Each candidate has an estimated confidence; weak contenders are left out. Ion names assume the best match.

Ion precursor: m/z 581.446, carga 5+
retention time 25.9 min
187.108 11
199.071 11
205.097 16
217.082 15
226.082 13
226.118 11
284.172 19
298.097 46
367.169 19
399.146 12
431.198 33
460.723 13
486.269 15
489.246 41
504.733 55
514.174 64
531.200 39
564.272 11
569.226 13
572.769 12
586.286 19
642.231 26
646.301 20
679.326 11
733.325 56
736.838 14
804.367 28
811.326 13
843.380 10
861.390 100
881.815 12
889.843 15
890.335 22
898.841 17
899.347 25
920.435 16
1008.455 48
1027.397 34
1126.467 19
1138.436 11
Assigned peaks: 199.071 int(TD-18); 205.097 int(FG); 217.082 int(TD); 284.172 y2; 298.097 b2; 367.169 y6^2; 399.146 b3; 431.198 y8^2; 486.269 y4; 504.733 y9^2; 514.174 b4; 642.231 b5; 646.301 y5; 733.325 y6; 804.367 y7; 843.380 y8-18; 861.390 y8; 889.843 b15-18^2; 890.335 b15-17^2; 898.841 b15^2; 899.347 b15^2 iso1; 1008.455 y9
Proposed sequence: HC(cam)TDQQSENHEVDTDVFGASC(cam)TTHK - 99%
Chemical formula: C116H175N37O47S2; Calculated mass: 2902.1882 Da; Cleavages seen: 12 of 24; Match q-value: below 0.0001; Protein match: RAB7A-interacting MON1-CCZ1 complex subunit 1 (Rimoc1, Q8BR90); Residues: 224-248

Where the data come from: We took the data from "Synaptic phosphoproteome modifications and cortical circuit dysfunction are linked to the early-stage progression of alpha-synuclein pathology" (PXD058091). Organism: Mus musculus. Conditions of this sample: strain: C57; material: sensorimotor cortex homogenate; treatment: alpha-synuclein preformed fibrils; time: 3 months post-injection; extract: phosphopeptide enrichment (PolyMAC). Enzymatic digestion was performed using trypsin. How were the spectra acquired? On Orbitrap Fusion Lumos, using HCD.